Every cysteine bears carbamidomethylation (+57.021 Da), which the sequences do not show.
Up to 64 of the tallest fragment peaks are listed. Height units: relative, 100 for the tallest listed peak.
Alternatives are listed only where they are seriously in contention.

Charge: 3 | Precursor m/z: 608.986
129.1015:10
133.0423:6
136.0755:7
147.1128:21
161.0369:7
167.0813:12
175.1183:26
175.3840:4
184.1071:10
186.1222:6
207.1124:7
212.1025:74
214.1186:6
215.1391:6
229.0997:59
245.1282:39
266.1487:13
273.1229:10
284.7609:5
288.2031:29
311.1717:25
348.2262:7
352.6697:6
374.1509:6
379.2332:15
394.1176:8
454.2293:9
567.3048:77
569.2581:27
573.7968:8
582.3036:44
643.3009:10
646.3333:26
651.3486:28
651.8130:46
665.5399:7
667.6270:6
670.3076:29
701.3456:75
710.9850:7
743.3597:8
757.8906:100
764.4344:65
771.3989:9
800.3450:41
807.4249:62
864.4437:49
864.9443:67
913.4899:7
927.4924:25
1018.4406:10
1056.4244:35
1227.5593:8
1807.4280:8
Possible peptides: {"PNVLVTCNRPEQEIR": "99%"}
Elemental formula: C76H129N25O25S; Explained intensity: 47%; Backbone bonds with an ion: 9 of 14; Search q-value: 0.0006; Protein: Ephrin-B1 (EFNB1, P98172); Residues: 95-109; Species: Homo sapiens; Termini: one end was not made by the enzyme; Order taken from the database: T6-N8, P10-E13
Annotation:
mz,ion
175.1183,y1
288.2031,y2
771.3989,y6
927.4924,y7
651.8130,y10^2+
701.3456,y11^2+
757.8906,y12^2+
807.4249,y13^2+
864.4437,y14^2+
212.1025,b2
311.1717,b3
643.3009,y10-NH3^2+
184.1071,a2
186.1222,int. NV-CO
214.1186,int. NV
133.0423,C(cam) immonium
864.9443,y14^2+ 13C

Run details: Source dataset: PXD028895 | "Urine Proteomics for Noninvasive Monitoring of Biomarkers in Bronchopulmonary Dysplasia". The sample analysed here came from Homo sapiens. Sample conditions: material: urine; time: within 72 hours of birth; extract: MStern Blotting tryptic digest. Proteins were cut into peptides with trypsin. For these measurements the instrument was Q Exactive and fragmentation was done by HCD.